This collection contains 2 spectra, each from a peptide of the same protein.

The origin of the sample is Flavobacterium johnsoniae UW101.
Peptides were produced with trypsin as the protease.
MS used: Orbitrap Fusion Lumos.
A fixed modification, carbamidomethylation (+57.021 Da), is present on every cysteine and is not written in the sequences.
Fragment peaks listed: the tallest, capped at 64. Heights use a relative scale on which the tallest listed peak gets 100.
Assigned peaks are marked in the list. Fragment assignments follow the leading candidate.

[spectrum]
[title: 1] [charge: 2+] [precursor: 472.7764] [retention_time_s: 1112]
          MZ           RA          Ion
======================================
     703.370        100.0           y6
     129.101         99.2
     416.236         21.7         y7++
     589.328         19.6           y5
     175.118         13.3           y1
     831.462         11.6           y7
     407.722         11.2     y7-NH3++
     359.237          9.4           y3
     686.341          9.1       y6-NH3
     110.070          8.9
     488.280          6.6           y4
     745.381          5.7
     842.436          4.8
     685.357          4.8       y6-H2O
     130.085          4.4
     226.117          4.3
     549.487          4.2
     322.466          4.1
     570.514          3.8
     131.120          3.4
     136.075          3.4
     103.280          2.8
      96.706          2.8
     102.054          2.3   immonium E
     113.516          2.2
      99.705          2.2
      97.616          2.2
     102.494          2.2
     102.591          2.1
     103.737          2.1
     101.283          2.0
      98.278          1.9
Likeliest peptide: IKNTEAIR
Certainty: almost certain, 99%
Other possibilities: none

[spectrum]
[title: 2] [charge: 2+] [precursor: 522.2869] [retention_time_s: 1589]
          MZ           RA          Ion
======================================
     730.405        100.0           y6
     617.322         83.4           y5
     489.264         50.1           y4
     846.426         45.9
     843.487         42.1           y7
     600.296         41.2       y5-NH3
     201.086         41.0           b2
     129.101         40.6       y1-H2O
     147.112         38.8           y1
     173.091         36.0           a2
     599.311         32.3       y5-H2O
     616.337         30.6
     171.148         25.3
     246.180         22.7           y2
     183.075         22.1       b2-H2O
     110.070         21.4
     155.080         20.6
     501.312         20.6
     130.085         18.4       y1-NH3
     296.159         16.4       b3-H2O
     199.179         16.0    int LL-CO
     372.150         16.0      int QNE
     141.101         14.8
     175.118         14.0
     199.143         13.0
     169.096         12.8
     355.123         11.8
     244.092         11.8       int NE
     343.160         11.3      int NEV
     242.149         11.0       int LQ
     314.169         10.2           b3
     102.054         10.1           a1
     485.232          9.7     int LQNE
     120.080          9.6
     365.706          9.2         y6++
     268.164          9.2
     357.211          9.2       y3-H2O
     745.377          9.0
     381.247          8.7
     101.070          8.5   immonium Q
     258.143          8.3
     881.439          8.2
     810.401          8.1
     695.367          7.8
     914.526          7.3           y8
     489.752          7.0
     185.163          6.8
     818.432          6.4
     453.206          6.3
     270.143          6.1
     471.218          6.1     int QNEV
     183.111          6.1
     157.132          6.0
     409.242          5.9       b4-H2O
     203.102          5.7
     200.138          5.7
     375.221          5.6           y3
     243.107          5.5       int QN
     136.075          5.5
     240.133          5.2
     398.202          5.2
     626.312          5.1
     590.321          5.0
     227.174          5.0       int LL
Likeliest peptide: EALLQNEVK
Certainty: almost certain, 99%
Other possibilities: none

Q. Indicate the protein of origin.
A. Molybdopterin molybdenumtransferase (Fjoh_4644, A5FAX6).

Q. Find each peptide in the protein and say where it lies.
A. IKNTEAIR (80-87), EALLQNEVK (253-261).

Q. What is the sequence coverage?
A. Coverage: 17 of 390 residues, 4%.